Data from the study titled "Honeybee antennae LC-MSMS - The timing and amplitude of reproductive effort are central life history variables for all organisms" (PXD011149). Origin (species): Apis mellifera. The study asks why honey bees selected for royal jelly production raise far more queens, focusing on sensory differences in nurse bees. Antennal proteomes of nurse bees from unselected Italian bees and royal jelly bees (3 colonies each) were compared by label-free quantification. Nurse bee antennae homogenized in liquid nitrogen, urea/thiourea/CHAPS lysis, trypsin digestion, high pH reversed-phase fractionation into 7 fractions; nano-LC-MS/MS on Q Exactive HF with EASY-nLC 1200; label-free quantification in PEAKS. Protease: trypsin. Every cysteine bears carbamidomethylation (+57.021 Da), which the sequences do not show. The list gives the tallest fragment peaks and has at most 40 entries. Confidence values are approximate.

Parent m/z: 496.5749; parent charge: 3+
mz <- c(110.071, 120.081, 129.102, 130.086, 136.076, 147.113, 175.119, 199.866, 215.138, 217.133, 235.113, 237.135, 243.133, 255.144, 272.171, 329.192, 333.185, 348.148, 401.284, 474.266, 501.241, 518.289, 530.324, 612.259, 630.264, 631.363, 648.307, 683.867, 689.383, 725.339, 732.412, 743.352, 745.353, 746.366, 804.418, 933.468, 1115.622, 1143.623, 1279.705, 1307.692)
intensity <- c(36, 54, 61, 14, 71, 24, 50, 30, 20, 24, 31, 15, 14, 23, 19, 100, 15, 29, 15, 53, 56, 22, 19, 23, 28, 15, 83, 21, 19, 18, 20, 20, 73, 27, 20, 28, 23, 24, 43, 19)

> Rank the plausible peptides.
HPMTYLPFGDGPR
How sure: secure
Alternative assignments: nothing close

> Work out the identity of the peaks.
110.071 imm. H
120.081 imm. F
136.076 imm. Y
175.119 y1
255.144 y2-17
272.171 y2
329.192 y3
348.148 b3-18
501.241 y5
612.259 b5-18
630.264 b5
648.307 y6
725.339 b6-18
743.352 b6
745.353 y7

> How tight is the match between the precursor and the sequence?
That is an error of +0.1 ppm, since the calculated m/z is 496.5748.